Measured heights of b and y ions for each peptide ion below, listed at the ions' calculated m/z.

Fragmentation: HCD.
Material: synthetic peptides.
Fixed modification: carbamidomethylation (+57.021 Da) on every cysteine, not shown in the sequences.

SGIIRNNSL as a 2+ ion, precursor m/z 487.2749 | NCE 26
132.102 [1704] <y(1)>
145.061 [827] <b(2)>
219.134 [2062] <y(2)>
258.145 [3630] <b(3)>
333.177 [155] <y(3)>
358.706 [199] <y(6)²⁺>
371.229 [425] <b(4)>
378.212 [1185] <b(7)²⁺>
415.248 [954] <y(7)²⁺>
421.728 [2946] <b(8)²⁺>
443.759 [82] <y(8)²⁺>
447.220 [208] <y(4)>
527.330 [1053] <b(5)>
603.321 [4499] <y(5)>
641.373 [903] <b(6)>
716.405 [9999] <y(6)>
755.416 [3601] <b(7)>
829.489 [1182] <y(7)>
842.448 [3071] <b(8)>
886.510 [598] <y(8)>

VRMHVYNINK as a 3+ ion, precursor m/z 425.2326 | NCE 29
147.113 [4008] <y(1)>
256.177 [382] <b(2)>
261.156 [2236] <y(2)>
262.642 [2126] <b(4)²⁺>
312.176 [1872] <b(5)²⁺>
374.240 [911] <y(3)>
393.708 [1792] <b(6)²⁺>
450.729 [6108] <b(7)²⁺>
488.283 [1537] <y(4)>
507.271 [806] <b(8)²⁺>
524.276 [9999] <b(4)>
564.293 [236] <b(9)²⁺>
623.345 [2834] <b(5)>
651.346 [2873] <y(5)>
750.414 [685] <y(6)>
786.408 [417] <b(6)>
900.451 [1813] <b(7)>

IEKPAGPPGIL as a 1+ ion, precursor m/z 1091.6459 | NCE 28
243.134 [81] <b(2)>
371.229 [102] <b(3)>
399.260 [445] <y(4)>
468.282 [248] <b(4)>
496.313 [9345] <y(5)>
539.319 [983] <b(5)>
553.334 [2690] <y(6)>
596.340 [1028] <b(6)>
624.372 [204] <y(7)>
693.393 [999] <b(7)>
721.424 [9999] <y(8)>
790.446 [201] <b(8)>
847.467 [757] <b(9)>
849.519 [3418] <y(9)>
960.551 [3916] <b(10)>
978.562 [820] <y(10)>

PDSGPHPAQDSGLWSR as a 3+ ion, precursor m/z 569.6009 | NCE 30
175.119 [1489] <y(1)>
213.087 [3508] <b(2)>
262.151 [643] <y(2)>
296.130 [1844] <b(6)²⁺>
300.119 [562] <b(3)>
344.656 [762] <b(7)²⁺>
353.188 [333] <y(6)²⁺>
357.140 [359] <b(4)>
380.175 [2225] <b(8)²⁺>
444.204 [1319] <b(9)²⁺>
448.230 [2120] <y(3)>
454.193 [238] <b(5)>
474.730 [333] <y(8)²⁺>
501.717 [1638] <b(10)²⁺>
545.233 [1095] <b(11)²⁺>
558.775 [7973] <y(10)²⁺>
573.744 [353] <b(12)²⁺>
591.252 [4960] <b(6)>
618.336 [2071] <y(5)>
627.305 [921] <y(11)²⁺>
630.286 [357] <b(13)²⁺>
675.831 [713] <y(12)²⁺>
704.342 [1794] <y(13)²⁺>
705.368 [3874] <y(6)>
747.858 [8163] <y(14)²⁺>
759.342 [578] <b(8)>
805.371 [9999] <y(15)²⁺>
820.395 [2341] <y(7)>
948.453 [2125] <y(8)>
1019.490 [972] <y(9)>
1116.543 [2455] <y(10)>

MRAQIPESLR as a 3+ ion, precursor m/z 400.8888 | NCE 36
175.119 [3252] <y(1)>
244.126 [201] <b(4)²⁺>
288.149 [1269] <b(2)>
288.203 [613] <y(2)>
301.169 [1673] <y(5)²⁺>
359.186 [2171] <b(3)>
375.235 [3408] <y(3)>
487.245 [9999] <b(4)>
504.278 [4155] <y(4)>
600.329 [850] <b(5)>
601.330 [8725] <y(5)>

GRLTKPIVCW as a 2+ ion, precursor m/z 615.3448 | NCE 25
205.097 [1230] <y(1)>
365.128 [9604] <y(2)>
428.262 [788] <b(4)>
433.285 [1778] <b(8)²⁺>
464.196 [1273] <y(3)>
513.300 [7743] <b(9)²⁺>
556.357 [3476] <b(5)>
674.333 [2727] <y(5)>
766.493 [3947] <b(7)>
865.562 [9999] <b(8)>
1016.560 [564] <y(8)>

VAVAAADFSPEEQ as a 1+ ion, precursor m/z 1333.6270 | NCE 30
147.076 [471] <y(1)>
171.113 [738] <b(2)>
270.181 [1090] <b(3)>
276.119 [1006] <y(2)>
341.218 [1099] <b(4)>
405.162 [430] <y(3)>
412.255 [1462] <b(5)>
483.293 [940] <b(6)>
502.214 [9999] <y(4)>
589.246 [2614] <y(5)>
598.320 [1772] <b(7)>
736.315 [208] <y(6)>
745.388 [608] <b(8)>
832.420 [444] <b(9)>
851.342 [80] <y(7)>
922.379 [133] <y(8)>
993.416 [81] <y(9)>
1064.453 [39] <y(10)>
1187.558 [30] <b(12)>

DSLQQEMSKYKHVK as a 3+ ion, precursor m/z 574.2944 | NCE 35
147.113 [9999] <y(1)>
203.066 [8349] <b(2)>
246.181 [5449] <y(2)>
316.150 [840] <b(3)>
383.240 [5712] <y(3)>
401.750 [756] <y(6)²⁺>
445.266 [1970] <y(7)²⁺>
510.787 [2510] <y(8)²⁺>
511.335 [2092] <y(4)>
572.267 [1808] <b(5)>
575.308 [2081] <y(9)²⁺>
639.337 [7465] <y(10)²⁺>
674.398 [3381] <y(5)>
703.366 [9120] <y(11)²⁺>
759.909 [6210] <y(12)²⁺>
802.493 [1094] <y(6)>
889.525 [3498] <y(7)>
1020.566 [1918] <y(8)>
1149.609 [2189] <y(9)>
1277.667 [814] <y(10)>

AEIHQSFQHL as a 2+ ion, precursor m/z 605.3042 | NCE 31
201.087 [4729] <b(2)>
269.161 [9857] <y(2)>
314.171 [665] <b(3)>
380.193 [1838] <y(6)²⁺>
397.219 [812] <y(3)>
448.722 [9999] <y(7)²⁺>
451.230 [3991] <b(4)>
505.264 [3757] <y(8)²⁺>
539.757 [2457] <b(9)²⁺>
544.288 [1355] <y(4)>
569.786 [768] <y(9)²⁺>
579.289 [3359] <b(5)>
631.320 [4348] <y(5)>
666.321 [1682] <b(6)>
759.378 [4321] <y(6)>
813.389 [2219] <b(7)>
896.437 [5209] <y(7)>
941.448 [7968] <b(8)>
1009.521 [1376] <y(8)>

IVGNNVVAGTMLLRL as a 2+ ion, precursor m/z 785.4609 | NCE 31
132.102 [887] <y(1)>
213.160 [2138] <b(2)>
270.181 [792] <b(3)>
288.203 [656] <y(2)>
597.336 [1282] <b(6)>
728.919 [1660] <y(14)²⁺>
767.441 [1213] <b(8)>
803.481 [4365] <y(7)>
874.518 [7372] <y(8)>
973.586 [9999] <y(9)>
1072.655 [2090] <y(10)>
1186.698 [1505] <y(11)>
1357.762 [3996] <y(13)>

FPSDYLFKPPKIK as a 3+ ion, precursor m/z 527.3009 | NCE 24
147.113 [871] <y(1)>
245.128 [1181] <b(2)>
260.197 [457] <y(2)>
291.702 [551] <y(5)²⁺>
355.750 [306] <y(6)²⁺>
548.279 [326] <b(9)²⁺>
567.358 [881] <y(9)²⁺>
582.397 [3020] <y(5)>
624.871 [445] <y(10)²⁺>
668.387 [5797] <y(11)²⁺>
710.492 [501] <y(6)>
716.914 [9999] <y(12)²⁺>
723.335 [936] <b(6)>
857.561 [453] <y(7)>
870.403 [719] <b(7)>